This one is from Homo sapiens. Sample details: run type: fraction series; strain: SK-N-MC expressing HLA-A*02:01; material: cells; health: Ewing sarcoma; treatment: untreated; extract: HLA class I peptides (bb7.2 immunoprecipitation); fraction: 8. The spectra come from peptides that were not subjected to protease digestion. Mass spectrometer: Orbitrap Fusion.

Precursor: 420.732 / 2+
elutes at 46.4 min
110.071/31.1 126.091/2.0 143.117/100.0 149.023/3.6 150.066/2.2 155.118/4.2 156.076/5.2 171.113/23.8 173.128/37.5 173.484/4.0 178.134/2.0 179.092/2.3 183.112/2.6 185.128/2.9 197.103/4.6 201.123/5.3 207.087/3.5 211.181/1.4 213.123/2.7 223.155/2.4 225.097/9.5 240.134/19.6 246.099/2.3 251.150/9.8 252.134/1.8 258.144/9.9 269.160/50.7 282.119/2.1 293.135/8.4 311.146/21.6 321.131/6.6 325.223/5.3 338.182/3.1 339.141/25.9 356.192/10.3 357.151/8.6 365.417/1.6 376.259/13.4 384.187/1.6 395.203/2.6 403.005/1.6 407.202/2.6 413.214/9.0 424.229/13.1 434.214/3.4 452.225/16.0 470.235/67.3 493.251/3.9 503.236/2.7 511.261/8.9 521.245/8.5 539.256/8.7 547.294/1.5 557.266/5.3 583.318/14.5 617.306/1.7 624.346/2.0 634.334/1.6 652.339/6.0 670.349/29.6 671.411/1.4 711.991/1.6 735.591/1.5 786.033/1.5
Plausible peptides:
1. GLSLGGSHL (very high)
Molecular formula: C36H61N11O12
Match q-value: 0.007
Protein: Ribonucleoprotein PTB-binding 1 (RAVER1, Q8IY67)
Residues: 284-292
Organism: Homo sapiens
Fragment annotation:
110.071/31.1[immonium H] 126.091/2.0[?] 143.117/100.0[a2] 149.023/3.6[?] 150.066/2.2[?] 155.118/4.2[?] 156.076/5.2[?] 171.113/23.8[b2] 173.128/37.5[internal-LS-CO] 173.484/4.0[?] 178.134/2.0[?] 179.092/2.3[?] 183.112/2.6[internal-LS-H2O] 185.128/2.9[?] 197.103/4.6[internal-SH-CO] 201.123/5.3[internal-LS] 207.087/3.5[internal-SH-H2O] 211.181/1.4[?] 213.123/2.7[?] 223.155/2.4[?] 225.097/9.5[internal-SH] 240.134/19.6[b3-H2O] 246.099/2.3[?] 251.150/9.8[y2-H2O] 252.134/1.8[?] 258.144/9.9[b3] 269.160/50.7[y2] 282.119/2.1[internal-GSH] 293.135/8.4[?] 311.146/21.6[?] 321.131/6.6[?] 325.223/5.3[?] 338.182/3.1[y3-H2O] 339.141/25.9[internal-GGSH] 356.192/10.3[y3] 357.151/8.6[?] 365.417/1.6[?] 376.259/13.4[?] 384.187/1.6[?] 395.203/2.6[y4-H2O] 403.005/1.6[?] 407.202/2.6[?] 413.214/9.0[y4] 424.229/13.1[?] 434.214/3.4[?] 452.225/16.0[y5-H2O] 470.235/67.3[y5] 493.251/3.9[?] 503.236/2.7[?] 511.261/8.9[?] 521.245/8.5[?] 539.256/8.7[?] 547.294/1.5[?] 557.266/5.3[?] 583.318/14.5[y6] 617.306/1.7[?] 624.346/2.0[?] 634.334/1.6[?] 652.339/6.0[y7-H2O] 670.349/29.6[y7] 671.411/1.4[?] 711.991/1.6[?] 735.591/1.5[?] 786.033/1.5[?]